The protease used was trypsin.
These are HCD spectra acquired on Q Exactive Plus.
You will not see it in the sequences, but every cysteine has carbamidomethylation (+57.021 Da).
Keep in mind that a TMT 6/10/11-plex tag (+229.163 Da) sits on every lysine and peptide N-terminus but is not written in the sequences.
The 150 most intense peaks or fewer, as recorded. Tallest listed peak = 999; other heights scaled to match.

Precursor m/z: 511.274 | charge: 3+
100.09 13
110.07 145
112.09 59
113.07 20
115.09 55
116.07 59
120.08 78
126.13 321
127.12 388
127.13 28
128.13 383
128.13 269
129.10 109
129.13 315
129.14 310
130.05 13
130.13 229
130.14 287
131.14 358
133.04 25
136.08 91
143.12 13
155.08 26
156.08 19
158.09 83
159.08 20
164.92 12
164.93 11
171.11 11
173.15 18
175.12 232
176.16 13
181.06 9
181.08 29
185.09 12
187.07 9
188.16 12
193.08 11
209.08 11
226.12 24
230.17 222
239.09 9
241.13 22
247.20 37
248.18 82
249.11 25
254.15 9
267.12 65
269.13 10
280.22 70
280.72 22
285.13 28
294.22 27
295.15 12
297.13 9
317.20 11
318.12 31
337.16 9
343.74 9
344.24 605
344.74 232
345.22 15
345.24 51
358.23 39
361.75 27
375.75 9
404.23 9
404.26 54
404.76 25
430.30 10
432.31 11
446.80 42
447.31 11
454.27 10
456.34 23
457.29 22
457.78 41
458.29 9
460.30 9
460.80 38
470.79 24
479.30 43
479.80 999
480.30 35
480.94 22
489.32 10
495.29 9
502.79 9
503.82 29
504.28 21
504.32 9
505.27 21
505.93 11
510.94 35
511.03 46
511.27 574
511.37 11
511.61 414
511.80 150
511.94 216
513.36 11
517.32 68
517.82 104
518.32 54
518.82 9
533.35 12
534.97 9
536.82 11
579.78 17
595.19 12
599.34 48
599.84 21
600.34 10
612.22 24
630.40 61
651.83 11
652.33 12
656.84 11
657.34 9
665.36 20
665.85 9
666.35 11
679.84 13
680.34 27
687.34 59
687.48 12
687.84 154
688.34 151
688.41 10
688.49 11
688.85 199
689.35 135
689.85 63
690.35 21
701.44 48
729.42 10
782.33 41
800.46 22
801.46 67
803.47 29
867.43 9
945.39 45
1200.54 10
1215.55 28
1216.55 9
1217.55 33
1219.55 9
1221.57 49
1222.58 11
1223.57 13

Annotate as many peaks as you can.
175.12,y1
612.22,y4
782.33,y6
945.39,y7
294.22,b1^2+
375.75,b2^2+
404.26,b3^2+
460.80,b4^2+
517.82,b5^2+
599.34,b6^2+
158.09,y1-NH3
318.12,y2-NH3
595.19,y4-NH3
505.27,precursor-H2O^3+
511.27,precursor^3+
112.09,immonium R-NH3
133.04,immonium C(cam)
136.08,immonium Y
230.17,tag ion
126.13,reporter
127.12,reporter
127.13,reporter
128.13,reporter
128.13,reporter
129.13,reporter
129.14,reporter
130.13,reporter
130.14,reporter
131.14,reporter
404.76,b3^2+ isotope
511.61,precursor^3+ isotope
511.94,precursor^3+ 2nd isotope
518.32,b5^2+ isotope
518.82,b5^2+ 2nd isotope
599.84,b6^2+ isotope
600.34,b6^2+ 2nd isotope

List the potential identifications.
KYGLNM(diox)CR
Certainty: strong, 90%
Runners-up: -

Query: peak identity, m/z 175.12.
Identity of m/z 175.12: y1 - the last residue (R), charge 1+.

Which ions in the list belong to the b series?
b1, b2, b3, b4, b5 and b6.

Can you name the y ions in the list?
y1, y4, y6 and y7.

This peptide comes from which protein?
Small ribosomal subunit protein uS14 (Rps29, P62274), residues 33 to 40.